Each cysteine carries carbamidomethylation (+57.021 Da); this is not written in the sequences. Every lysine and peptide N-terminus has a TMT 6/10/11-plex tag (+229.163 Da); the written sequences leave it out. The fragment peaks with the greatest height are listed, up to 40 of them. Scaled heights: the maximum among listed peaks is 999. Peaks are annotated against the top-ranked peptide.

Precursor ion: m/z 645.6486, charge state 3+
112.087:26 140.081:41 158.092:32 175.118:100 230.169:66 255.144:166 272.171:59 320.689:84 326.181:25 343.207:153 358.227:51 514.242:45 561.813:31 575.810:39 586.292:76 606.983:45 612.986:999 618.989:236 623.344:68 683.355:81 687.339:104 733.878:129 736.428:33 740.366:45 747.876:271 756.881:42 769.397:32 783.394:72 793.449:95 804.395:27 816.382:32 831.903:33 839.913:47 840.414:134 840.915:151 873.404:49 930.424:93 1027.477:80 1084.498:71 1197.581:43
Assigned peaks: 175.118 is y(1) +R, 272.171 is y(2) +P, 343.207 is y(3) +A, 586.292 is y(6) +GGE, 687.339 is y(7) +T, 816.382 is y(8) +E, 873.404 is y(9) +G, 930.424 is y(10) +G, 1027.477 is y(11) +P, 514.242 is y(11)^2, 1084.498 is y(12) +G, 1197.581 is y(13) +L, 358.227 is b(1) +Q, 158.092 is y(1)-NH3, 255.144 is y(2)-NH3, 326.181 is y(3)-NH3, 740.366 is y(16)-H3PO4^2, 320.689 is b(4)-H3PO4^2, 575.810 is b(10)-H3PO4^2, 683.355 is b(13)-H3PO4^2, 747.876 is b(14)-H3PO4^2, 783.394 is b(15)-H3PO4^2, 612.986 is precursor-H3PO4^3, 112.087 is imm R-NH3, 230.169 is tag ion
What it could be:
1. QGS(ph)RLGPGGETGGEAPR (high)
Molecular formula: C73[13C]4H129N25[15N]O30P | Monoisotopic mass: 1933.9210 Da | Error: +1.5 ppm | Share of listed intensity explained: 71% | Backbone bonds with an ion: 12 of 16 | Order not shown by the fragments: G2-R4, G12-E14

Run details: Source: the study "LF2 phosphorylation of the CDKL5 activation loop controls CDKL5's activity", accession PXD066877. The sample was obtained from Chlamydomonas reinhardtii. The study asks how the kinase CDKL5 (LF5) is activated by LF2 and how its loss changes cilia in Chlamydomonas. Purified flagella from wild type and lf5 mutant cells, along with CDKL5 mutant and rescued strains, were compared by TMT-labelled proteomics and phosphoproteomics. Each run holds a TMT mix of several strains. The sample: method: TMT 6-plex, Q Exactive Plus. Digestion of the proteins employed trypsin. The method of fragmentation was HCD.